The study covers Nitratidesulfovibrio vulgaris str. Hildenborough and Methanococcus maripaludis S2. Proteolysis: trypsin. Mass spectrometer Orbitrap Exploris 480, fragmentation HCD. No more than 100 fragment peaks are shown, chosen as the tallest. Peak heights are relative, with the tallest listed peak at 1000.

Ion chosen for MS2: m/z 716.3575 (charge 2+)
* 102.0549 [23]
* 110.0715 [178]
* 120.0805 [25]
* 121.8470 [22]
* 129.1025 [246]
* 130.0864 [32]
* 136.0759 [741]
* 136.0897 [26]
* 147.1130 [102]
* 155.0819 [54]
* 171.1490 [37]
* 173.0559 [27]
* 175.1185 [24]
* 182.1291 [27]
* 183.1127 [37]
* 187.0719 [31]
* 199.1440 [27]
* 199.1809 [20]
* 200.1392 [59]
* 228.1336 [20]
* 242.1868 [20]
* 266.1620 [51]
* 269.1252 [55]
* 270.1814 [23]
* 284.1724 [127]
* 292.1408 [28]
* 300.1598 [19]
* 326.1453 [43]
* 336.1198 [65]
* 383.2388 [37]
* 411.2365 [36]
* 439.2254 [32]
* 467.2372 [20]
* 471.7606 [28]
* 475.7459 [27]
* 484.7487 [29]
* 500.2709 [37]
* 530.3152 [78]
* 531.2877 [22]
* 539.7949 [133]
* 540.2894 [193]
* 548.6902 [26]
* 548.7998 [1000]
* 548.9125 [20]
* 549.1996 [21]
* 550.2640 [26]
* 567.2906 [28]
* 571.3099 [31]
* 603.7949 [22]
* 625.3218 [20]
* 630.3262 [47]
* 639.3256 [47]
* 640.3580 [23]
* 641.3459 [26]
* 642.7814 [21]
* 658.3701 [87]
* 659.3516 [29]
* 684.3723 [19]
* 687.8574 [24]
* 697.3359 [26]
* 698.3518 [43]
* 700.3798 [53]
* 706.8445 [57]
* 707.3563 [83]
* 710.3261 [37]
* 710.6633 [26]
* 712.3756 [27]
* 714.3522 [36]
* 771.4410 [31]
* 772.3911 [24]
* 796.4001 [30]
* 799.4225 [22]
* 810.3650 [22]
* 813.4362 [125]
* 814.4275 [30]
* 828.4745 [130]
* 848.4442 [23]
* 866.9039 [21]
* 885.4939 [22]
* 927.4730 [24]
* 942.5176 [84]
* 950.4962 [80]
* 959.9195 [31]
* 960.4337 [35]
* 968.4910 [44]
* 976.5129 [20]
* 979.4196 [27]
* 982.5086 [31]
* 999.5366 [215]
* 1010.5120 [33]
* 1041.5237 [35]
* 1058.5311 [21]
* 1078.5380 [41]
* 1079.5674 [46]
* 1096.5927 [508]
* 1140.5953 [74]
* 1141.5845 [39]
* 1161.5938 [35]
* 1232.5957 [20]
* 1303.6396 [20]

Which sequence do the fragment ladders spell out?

Charge 2+ and m/z 716.3575 put the neutral mass of the precursor at 1430.700 Da.

The y series is read from the C-terminus and starts from water plus a proton (19.018):
y1 147.1130: +128.0952 = K
y2 284.1724: +137.0594 = H
y3 383.2388: +99.0664 = V
y4 530.3152: +147.0764 = F
y5 658.3701: +128.0549 = Q
y7 828.4745: +170.1044 = a gap that fits A + V, or G + L/I (order open)
y8 942.5176: +114.0431 = N
y9 999.5366: +57.0190 = G
y10 1096.5927: +97.0561 = P
What remains between the final y ion and the whole peptide (MH+)? 335.12 = an unresolved gap

In the b series, reading runs from the N-terminus and begins at a proton (1.007):
b2 173.0559: +172.0486 = a gap that fits D + G (order open)
b3 336.1198: +163.0639 = Y

These steps get as far as [gap 172.0486]YPGN[gap 170.1044]QFVHK, leaving the gaps open.

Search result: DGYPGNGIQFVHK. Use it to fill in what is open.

DG weighs 172.048, for the gap of 172.0486.
GI weighs 170.106, for the gap of 170.1044.
Whole peptide: calculated 1430.694 Da, measured 1430.700.

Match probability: 99%
Ions assigned:
| m/z | ion |
|---|---|
| 110.07 | imm(H) |
| 120.08 | imm(F) |
| 129.10 | y1-H2O |
| 130.09 | y1-NH3 |
| 136.08 | imm(Y) |
| 147.11 | y1 |
| 155.08 | int PG |
| 173.06 | b2 |
| 266.16 | y2-H2O |
| 269.13 | int PGN |
| 284.17 | y2 |
| 326.15 | int PGNG |
| 336.12 | b3 |
| 383.24 | y3 |
| 471.76 | y8++ |
| 500.27 | y9++ |
| 530.32 | y4 |
| 540.29 | y10-NH3++ |
| 548.80 | y10++ |
| 567.29 | int PGNGIQ |
| 630.33 | y11++ |
| 641.35 | y5-NH3 |
| 658.37 | y5 |
| 707.36 | prec-H2O++ |
| 828.47 | y7 |
| 942.52 | y8 |
| 982.51 | y9-NH3 |
| 999.54 | y9 |
| 1079.57 | y10-NH3 |
| 1096.59 | y10 |